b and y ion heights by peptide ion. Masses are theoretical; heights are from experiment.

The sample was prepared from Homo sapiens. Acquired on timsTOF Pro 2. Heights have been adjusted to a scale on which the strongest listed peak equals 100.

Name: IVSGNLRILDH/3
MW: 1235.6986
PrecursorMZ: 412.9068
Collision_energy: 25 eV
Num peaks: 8
271.104 36 y2
512.780 100 y9++
562.315 43 y10++
653.373 16 y5
740.441 15 b7
766.457 29 y6
853.525 22 b8
1024.553 31 y9

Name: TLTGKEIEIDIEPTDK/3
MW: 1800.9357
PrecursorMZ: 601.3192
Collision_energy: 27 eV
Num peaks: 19
215.139 29 b2
436.740 30 b8++
460.240 30 y4
550.795 38 b10++
589.283 70 y5
630.346 37 b6
702.367 29 y6
715.375 34 y12++
743.885 50 y13++
794.409 89 y14++
817.394 100 y7
828.422 60 b15++
872.472 42 b8
930.478 61 y8
985.556 30 b9
1059.521 27 y9
1100.583 4 b10
1172.604 34 y10
1301.647 29 y11

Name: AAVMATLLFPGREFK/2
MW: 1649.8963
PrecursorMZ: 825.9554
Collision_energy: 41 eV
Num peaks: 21
242.150 15 b3
294.181 12 y2
373.190 11 b4
423.224 13 y3
444.228 47 b5
545.275 31 b6
579.325 3 y4
636.346 21 y5
658.359 20 b7
733.399 100 y6
771.443 10 b8
880.468 66 y7
918.512 4 b9
993.552 41 y8
1015.565 6 b10
1106.636 9 y9
1207.683 17 y10
1278.720 8 y11
1357.730 20 b13
1409.761 9 y12
1508.829 12 y13